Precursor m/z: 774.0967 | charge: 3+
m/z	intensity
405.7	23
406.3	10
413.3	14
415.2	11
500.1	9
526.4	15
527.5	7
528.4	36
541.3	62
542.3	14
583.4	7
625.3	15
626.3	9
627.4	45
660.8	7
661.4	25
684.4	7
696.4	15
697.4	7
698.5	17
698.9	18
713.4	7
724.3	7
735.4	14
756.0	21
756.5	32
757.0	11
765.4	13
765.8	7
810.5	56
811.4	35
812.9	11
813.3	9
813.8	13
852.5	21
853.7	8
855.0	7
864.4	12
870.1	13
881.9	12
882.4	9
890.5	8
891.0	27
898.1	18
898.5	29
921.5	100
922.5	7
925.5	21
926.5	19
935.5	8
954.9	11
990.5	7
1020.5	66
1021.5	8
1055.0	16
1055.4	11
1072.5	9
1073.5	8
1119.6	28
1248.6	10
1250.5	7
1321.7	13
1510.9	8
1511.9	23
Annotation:
y8++ 405.7
b4 413.3
b5 526.4
b5 M+1 527.5
y5 541.3
y5 M+1 542.3
b6 583.4
b12++ 625.3
b7 696.4
b7 M+1 697.4
b13++ 698.9
y7 713.4
b14++ 756.0
y8 810.5
y8 M+1 811.4
y15++ 812.9
b8 852.5
b8 M+1 853.7
b16++ 855.0
b17++ 891.0
y17++ 898.1
y9 925.5
y18++ 954.9
y19++ 990.5
y20++ 1055.0
y10 1072.5
y10 M+1 1073.5
b12 1248.6
b14 1510.9
Candidates, best first:
- VIEALGIRPSVLFDPTAPPAEK	confident
Modifications: none
Chemical formula: C107H174N26O31
Monoisotopic mass: 2319.2838 Da
Precursor mass error: -6.7 ppm
Cleavages seen: 13 of 21
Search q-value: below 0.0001
Source protein: 30S ribosomal protein S15 (AB1Y20_021735, A0AB34JME1)
Taxon: Prymnesium parvum
Measured neutral mass: 2319.268 Da
Order not fixed by the main ion series: V1-I2, P9-L12, P18-K22

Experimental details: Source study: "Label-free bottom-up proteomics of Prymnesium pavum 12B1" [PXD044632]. This sample is of Prymnesium parvum origin. Sample conditions: strain: 12B1; material: lyophilized cell pellet; extract: tryptic peptides (urea/SDS lysate). Enzyme used for proteolysis: trypsin. Instrument: Orbitrap Fusion, CID. The fragment scans are low resolution (about ±0.5 m/z).